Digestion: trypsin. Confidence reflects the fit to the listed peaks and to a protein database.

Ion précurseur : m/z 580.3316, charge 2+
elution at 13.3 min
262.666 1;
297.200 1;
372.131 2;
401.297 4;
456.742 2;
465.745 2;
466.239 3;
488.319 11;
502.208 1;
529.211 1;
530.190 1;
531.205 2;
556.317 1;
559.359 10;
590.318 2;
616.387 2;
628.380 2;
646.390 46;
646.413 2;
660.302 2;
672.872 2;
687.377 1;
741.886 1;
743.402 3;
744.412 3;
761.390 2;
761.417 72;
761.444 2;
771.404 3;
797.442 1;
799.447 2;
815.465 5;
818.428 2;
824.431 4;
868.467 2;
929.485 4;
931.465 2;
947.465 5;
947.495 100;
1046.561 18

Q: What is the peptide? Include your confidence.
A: {"IVWDSASLLR": "high, 99%"}

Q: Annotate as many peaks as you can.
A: y8 at 947.495, y7 at 761.417, y6 at 646.390, y9 at 1046.561, y4 at 488.319, y5 at 559.359, y8-H2O at 929.485, y7-H2O at 743.402, y6-H2O at 628.380

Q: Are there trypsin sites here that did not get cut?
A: None present.

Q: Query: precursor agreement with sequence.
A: +7.7 ppm, based on a calculated m/z of 580.3271.